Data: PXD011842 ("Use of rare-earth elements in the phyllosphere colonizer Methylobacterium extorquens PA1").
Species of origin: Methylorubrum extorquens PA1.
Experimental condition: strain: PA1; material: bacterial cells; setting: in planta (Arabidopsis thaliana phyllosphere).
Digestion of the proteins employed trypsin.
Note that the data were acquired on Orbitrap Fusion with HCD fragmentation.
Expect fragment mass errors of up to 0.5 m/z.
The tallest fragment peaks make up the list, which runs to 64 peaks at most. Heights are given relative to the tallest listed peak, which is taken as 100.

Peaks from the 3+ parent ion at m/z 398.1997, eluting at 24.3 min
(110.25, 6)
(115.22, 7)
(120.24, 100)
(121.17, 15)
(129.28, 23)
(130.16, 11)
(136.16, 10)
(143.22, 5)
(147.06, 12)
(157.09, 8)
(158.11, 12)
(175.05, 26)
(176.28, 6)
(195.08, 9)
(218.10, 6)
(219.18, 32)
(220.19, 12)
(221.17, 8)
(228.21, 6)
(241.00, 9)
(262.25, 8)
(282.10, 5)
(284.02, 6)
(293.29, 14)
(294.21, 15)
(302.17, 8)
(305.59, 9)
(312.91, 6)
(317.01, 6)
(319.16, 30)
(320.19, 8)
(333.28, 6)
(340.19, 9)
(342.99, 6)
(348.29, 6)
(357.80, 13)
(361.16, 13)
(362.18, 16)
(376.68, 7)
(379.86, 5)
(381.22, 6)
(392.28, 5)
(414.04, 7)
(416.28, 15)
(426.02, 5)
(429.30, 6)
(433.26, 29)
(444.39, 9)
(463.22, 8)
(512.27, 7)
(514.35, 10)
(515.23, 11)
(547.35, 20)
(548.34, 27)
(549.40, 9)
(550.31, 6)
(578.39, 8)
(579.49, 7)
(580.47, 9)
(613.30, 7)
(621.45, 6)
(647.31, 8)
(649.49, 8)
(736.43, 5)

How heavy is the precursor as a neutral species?
In daltons, 1191.577, from (m/z − 1.00728) × 3.

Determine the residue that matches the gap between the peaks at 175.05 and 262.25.
That is a gap of 87.20, so it matches serine (S) (residue mass 87.03).

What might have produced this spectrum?
VGHYGVFNGSR
Match confidence: 0.99

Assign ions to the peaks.
imm. H 110.25, imm. F 120.24, imm. Y 136.16, b2 157.09, y1-NH3 158.11, y1 175.05, y2 262.25, b3 294.21, y3-NH3 302.17, y3 319.16, y6++ 340.19, y4 433.26, b5 514.35, y10++ 547.35, y5 580.47, b6 613.30, y7 736.43

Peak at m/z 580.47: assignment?
At m/z 580.47: y5, corresponding to the last 5 residues (FNGSR), charge 1+.